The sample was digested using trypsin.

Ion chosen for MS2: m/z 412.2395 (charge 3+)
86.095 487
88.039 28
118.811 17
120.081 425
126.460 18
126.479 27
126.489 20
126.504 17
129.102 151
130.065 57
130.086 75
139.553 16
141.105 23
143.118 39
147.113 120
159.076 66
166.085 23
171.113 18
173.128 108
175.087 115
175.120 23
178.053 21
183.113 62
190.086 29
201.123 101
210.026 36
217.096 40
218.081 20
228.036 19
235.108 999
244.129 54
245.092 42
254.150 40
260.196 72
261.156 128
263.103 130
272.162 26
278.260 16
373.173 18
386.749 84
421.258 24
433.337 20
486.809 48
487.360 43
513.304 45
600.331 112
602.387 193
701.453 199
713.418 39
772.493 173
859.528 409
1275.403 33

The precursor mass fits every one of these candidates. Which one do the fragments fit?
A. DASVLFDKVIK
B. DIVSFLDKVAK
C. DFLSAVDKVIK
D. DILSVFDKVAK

DFLSAVDKVIK, option C.

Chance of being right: 99%
Fragment matches: immonium L/I (86.095), a1 (88.039), immonium F (120.081), y1-H2O (129.102), y1-NH3 (130.086), AV-CO internal (143.118), y1 (147.113), SA internal (159.076), AV internal (171.113), LS-CO internal (173.128), LS-H2O internal (183.113), LS internal (201.123), a2 (235.108), DK internal (244.129), b2-H2O (245.092), LSA-H2O internal (254.150), y2 (260.196), b2 (263.103), LSA internal (272.162), SAVD internal (373.173), y7(2+) (386.749), y8-H2O(2+) (421.258), y9(2+) (486.809), y4 (487.360), y5 (602.387), y6 (701.453), y7 (772.493), y8 (859.528)